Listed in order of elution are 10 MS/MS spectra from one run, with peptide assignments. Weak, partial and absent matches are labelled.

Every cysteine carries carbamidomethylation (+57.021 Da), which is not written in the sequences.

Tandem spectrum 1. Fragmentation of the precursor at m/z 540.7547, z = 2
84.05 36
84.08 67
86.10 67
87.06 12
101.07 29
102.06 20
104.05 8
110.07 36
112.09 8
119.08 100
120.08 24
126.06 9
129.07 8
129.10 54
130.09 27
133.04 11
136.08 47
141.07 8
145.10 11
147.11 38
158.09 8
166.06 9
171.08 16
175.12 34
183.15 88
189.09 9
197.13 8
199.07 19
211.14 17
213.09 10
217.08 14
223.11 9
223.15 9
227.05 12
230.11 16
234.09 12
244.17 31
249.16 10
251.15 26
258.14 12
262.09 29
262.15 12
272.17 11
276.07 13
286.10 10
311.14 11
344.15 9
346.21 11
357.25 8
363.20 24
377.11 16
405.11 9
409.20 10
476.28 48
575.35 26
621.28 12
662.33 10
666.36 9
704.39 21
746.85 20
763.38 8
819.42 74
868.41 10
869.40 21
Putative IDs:
#1 TCDEVITSR [almost certain, 99%]
Share of listed intensity explained: 33%
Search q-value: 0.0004
Residues whose order the peaks leave open: T1-C2
Annotated peaks:
mz,ion
819.42,y(7)
86.10,Imm-L/I
476.28,y(4)
84.05,Imm-E-H2O
175.12,y(1)
262.09,b(2)
575.35,y(5)
363.20,y(3)
704.39,y(6)
102.06,Imm-E
377.11,b(3)
262.15,y(2)
234.09,a(2)
133.04,Imm-C(cam)
405.11,int. CDE
344.15,int. DEV
112.09,Imm-R-NH3
158.09,y(1)-NH3

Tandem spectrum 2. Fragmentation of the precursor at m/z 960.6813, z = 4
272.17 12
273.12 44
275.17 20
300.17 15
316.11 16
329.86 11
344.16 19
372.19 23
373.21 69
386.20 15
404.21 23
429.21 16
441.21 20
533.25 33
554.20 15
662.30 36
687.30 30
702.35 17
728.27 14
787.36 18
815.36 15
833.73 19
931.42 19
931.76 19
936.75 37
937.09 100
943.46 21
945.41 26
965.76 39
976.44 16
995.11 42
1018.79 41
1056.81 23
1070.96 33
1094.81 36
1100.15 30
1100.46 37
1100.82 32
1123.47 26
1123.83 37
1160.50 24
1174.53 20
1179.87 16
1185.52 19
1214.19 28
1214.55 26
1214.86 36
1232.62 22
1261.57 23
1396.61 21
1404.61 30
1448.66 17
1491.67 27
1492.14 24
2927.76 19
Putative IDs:
#1 VVSGQAEDASSPSQQVQHTQDSSHSSTQNENSQPEK via the M+1 peak [more likely than not, 65%]
#2 VVSGQ(deam)AEDASSPSQQVQHTQDSSHSSTQNENSQPEK [less likely, 15%]
#3 none of these [less likely, 20%]
Annotated peaks, assuming the first:
mz,ion
937.09,y(25) 3+ M+1
373.21,y(3)
273.12,int. SGQ
965.76,y(26) 3+
936.75,y(25) 3+
1070.96,y(19) 2+
1404.61,y(25) 2+
1214.19,y(34) 3+
1491.67,y(27) 2+
1123.47,y(31) 3+
945.41,y(8)
372.19,int. VSGQ
1056.81,y(29) 3+
1261.57,y(11)
1174.53,y(10)
441.21,int. PSQQ
344.16,int. SQQ
702.35,y(6)
316.11,int. AED

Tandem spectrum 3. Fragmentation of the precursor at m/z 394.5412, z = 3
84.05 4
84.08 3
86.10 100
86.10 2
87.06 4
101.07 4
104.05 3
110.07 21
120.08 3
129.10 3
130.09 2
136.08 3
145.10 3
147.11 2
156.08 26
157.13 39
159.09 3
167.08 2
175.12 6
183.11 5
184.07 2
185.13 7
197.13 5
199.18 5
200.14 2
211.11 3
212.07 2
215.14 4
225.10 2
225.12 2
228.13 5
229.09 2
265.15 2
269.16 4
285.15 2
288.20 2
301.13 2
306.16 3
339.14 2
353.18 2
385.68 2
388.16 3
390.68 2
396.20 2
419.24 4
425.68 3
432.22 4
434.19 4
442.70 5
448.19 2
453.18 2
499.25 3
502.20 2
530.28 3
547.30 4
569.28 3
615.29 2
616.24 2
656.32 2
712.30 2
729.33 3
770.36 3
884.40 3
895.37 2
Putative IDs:
#1 ALLNNSHYLH [almost certain, 99%]
Share of listed intensity explained: 71%
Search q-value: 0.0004
Residues whose order the peaks leave open: A1-L2
Annotated peaks:
mz,ion
86.10,Imm-L/I
157.13,a(2)
156.08,y(1)
110.07,Imm-H
185.13,b(2)
228.13,int. LN
442.70,y(7) 2+
269.16,y(2)
432.22,y(3)
87.06,Imm-N
434.19,y(7)-NH3 2+
499.25,y(8) 2+
770.36,y(6)
388.16,int. SHY
569.28,y(4)
884.40,y(7)
136.08,Imm-Y
502.20,int. NSHY
225.10,int. SH
656.32,y(5)
301.13,int. HY
229.09,int. NN
339.14,int. NSH
453.18,int. NNSH
385.68,y(6) 2+
200.14,int. LN-CO
285.15,y(4) 2+

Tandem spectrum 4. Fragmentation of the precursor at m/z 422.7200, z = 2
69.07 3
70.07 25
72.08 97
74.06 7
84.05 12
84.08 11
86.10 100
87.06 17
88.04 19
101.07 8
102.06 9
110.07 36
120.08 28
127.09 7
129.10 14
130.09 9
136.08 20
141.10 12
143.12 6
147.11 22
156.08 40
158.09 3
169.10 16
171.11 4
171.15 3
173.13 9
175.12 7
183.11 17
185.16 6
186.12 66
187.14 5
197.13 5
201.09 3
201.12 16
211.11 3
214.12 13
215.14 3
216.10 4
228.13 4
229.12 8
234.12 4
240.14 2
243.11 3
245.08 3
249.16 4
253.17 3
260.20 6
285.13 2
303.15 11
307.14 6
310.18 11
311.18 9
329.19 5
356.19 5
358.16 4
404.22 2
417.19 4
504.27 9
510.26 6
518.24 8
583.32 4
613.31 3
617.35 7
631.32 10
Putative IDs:
#1 NVLTNFH [highly likely, 95%]
Share of listed intensity explained: 57%
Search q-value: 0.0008
Residues whose order the peaks leave open: N1-V2
Annotated peaks:
mz,ion
86.10,Imm-L/I
72.08,Imm-V
186.12,a(2)
156.08,y(1)
110.07,Imm-H
120.08,Imm-F
87.06,a(1)
214.12,b(2)
310.18,b(3)-NH3
303.15,y(2)
631.32,y(5)
518.24,y(4)
74.06,Imm-T
197.13,int. LT-H2O
187.14,int. LT-CO
417.19,y(3)
216.10,int. TN
215.14,int. LT
613.31,y(5)-H2O
285.13,y(2)-H2O

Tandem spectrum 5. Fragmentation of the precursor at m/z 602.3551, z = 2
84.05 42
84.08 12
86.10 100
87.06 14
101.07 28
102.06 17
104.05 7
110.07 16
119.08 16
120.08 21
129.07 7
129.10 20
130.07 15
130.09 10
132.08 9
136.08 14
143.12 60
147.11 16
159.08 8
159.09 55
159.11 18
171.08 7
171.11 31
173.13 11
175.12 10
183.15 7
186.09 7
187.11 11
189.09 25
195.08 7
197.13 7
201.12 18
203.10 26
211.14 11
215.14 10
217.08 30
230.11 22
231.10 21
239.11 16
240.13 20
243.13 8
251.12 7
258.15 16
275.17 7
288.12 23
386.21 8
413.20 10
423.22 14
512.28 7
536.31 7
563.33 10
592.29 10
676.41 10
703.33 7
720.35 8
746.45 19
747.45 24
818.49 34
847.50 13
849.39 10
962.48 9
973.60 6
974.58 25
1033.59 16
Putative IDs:
#1 AVSVTPIIFEK [almost certain, 99%]
Share of listed intensity explained: 39%
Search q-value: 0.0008
Residues whose order the peaks leave open: A1-V2, P6-I7, F9-E10
Annotated peaks:
mz,ion
86.10,Imm-L/I
143.12,a(2)
84.05,Imm-E-H2O
171.11,b(2)
120.08,Imm-F
129.10,y(1)-H2O
240.13,b(3)-H2O
746.45,y(6)
102.06,Imm-E
258.15,b(3)
1033.59,y(9)
147.11,y(1)
423.22,y(3)
847.50,y(7)
84.08,Imm-K-NH3
130.09,y(1)-NH3
536.31,y(4)

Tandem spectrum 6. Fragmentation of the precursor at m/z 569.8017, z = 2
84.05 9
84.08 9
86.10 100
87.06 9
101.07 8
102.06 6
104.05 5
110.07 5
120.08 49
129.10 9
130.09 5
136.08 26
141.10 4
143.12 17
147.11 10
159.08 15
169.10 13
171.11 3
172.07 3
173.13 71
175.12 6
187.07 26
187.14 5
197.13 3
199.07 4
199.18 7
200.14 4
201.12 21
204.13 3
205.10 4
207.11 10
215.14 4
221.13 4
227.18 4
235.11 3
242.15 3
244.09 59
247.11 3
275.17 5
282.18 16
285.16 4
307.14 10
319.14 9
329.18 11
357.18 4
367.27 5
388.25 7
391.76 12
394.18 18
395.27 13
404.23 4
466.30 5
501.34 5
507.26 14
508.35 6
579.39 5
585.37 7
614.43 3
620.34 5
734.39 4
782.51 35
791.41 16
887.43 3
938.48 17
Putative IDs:
#1 SLFGNILSCK [almost certain, 99%]
Share of listed intensity explained: 50%
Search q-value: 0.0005
Residues whose order the peaks leave open: S1-L2
Annotated peaks:
mz,ion
86.10,Imm-L/I
173.13,a(2)
120.08,Imm-F
201.12,b(2)
394.18,y(3)
938.48,y(8)
791.41,y(7)
507.26,y(4)
147.11,y(1)
307.14,y(2)
129.10,y(1)-H2O
319.14,int. FGN
87.06,Imm-N
84.08,Imm-K-NH3
199.18,int. IL-CO
130.09,y(1)-NH3
620.34,y(5)
285.16,int. GNI
734.39,y(6)
227.18,int. IL
205.10,int. FG
172.07,int. GN

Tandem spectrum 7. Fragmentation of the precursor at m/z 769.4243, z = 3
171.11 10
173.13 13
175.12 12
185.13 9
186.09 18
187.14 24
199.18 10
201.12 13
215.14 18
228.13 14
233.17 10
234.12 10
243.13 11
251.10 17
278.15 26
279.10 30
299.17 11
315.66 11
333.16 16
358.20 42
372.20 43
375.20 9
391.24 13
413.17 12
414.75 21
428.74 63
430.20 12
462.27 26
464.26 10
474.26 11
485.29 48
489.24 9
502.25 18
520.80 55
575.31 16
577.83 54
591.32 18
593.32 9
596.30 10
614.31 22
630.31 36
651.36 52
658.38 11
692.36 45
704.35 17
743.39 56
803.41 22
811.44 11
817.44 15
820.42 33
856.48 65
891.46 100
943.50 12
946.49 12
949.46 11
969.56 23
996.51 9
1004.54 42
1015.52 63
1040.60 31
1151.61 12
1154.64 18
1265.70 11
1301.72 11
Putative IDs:
#1 GGLHHQILLANFLAQTEALMK via the M+1 peak [almost certain, 99%]
Share of listed intensity explained: 66%
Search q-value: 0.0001
Residues whose order the peaks leave open: G1-L3, M20-K21
Annotated peaks:
mz,ion
891.46,y(8)
856.48,b(8)
428.74,b(8) 2+
743.39,b(7)
520.80,b(10) 2+
577.83,b(11) 2+
651.36,b(12) 2+
485.29,b(9) 2+
692.36,y(6)
372.20,b(7) 2+
1004.54,y(9)
630.31,b(6)
820.42,y(7)
1040.60,b(10)
278.15,y(2)
462.27,y(4)
969.56,b(9)
502.25,b(5)
186.09,int. AN
591.32,y(5)
1154.64,b(11)
333.16,int. ANF
228.13,b(3)
391.24,y(3)
1151.61,y(10)
430.20,int. AQTE
315.66,b(6) 2+
1301.72,b(12)
299.17,int. LAN
171.11,int. GL
185.13,int. LA
375.20,int. NFL

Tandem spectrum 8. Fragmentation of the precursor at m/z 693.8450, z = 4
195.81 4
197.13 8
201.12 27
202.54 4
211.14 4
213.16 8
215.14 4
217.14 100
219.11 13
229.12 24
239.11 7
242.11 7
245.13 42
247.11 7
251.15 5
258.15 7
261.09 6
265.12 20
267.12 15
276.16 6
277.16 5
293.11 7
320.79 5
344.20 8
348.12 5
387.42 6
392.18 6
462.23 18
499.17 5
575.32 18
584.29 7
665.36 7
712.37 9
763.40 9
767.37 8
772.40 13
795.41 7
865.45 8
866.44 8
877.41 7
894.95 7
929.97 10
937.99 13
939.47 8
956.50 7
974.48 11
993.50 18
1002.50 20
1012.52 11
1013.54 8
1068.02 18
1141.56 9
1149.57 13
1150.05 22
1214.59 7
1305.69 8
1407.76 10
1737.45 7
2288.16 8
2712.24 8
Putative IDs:
#1 MLVEYMESMIHTHTELLHLWEK via the M+2 peak [almost certain, 99%]
Share of listed intensity explained: 62%
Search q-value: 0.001
Residues whose order the peaks leave open: M1-L2, S8-I10, H11-T12, H13-L17, E21-K22
Annotated peaks:
mz,ion
217.14,a(2)
245.13,b(2)
201.12,int. VE-CO
229.12,int. VE
1002.50,y(16) 2+
265.12,int. EY-CO
462.23,y(3)
1068.02,y(17) 2+
993.50,y(16)-H2O 2+
575.32,y(4)
937.99,y(15) 2+
772.40,y(12) 2+
1149.57,y(18) 2+
712.37,y(5)
763.40,y(12)-H2O 2+
213.16,int. LV
344.20,b(3)
1305.69,y(10)
293.11,int. EY
258.15,y(2)-H2O
239.11,int. HT
276.16,y(2)
392.18,int. VEY
261.09,int. ME
251.15,int. IH
348.12,int. MES

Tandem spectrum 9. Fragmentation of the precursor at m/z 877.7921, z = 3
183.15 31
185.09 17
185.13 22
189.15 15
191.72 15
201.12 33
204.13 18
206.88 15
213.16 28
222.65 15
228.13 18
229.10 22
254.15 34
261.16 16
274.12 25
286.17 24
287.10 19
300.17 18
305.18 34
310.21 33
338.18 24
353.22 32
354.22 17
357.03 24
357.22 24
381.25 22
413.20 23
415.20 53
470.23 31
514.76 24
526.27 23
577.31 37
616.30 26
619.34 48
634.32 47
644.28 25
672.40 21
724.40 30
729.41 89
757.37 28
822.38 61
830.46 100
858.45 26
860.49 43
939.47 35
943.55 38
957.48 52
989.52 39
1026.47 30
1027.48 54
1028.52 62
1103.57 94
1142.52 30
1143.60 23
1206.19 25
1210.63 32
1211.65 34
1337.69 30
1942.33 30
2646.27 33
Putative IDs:
#1 TYNHQLTVAISWLNEIQNSLTGK via the M+1 peak [highly likely, 90%]
Share of listed intensity explained: 27%
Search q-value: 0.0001
Residues whose order the peaks leave open: T1-Q5, T7-V8, I10-L13, I16-Q17, N18-L20, G22-K23
Annotated peaks:
mz,ion
1103.57,y(10)
1028.52,b(9)
957.48,b(8)
619.34,y(6)
860.49,y(8)
989.52,y(9)
939.47,b(8)-H2O
305.18,y(3)
201.12,y(4)-NH3 2+
757.37,b(6)
644.28,b(5)
514.76,b(9) 2+
204.13,y(2)

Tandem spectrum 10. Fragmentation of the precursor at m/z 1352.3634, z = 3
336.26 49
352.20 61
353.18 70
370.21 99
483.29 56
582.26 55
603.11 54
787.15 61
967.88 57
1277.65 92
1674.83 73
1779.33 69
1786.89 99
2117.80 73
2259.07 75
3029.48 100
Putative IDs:
#1 SVDPNLLTPYKNTGAANASLRQISEDAFYVVNEVVMK via the M+1 peak [about even, 40%]
#2 MPCAQRSWLANLSVVAQLLNFGALCYGRQPQPGPVR [less likely, 15%]
#3 none of these [about even, 45%]
Annotated peaks, assuming the first:
mz,ion
1277.65,y(23) 2+

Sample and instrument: Proteins were subjected to digestion with trypsin. The fragments were produced by HCD.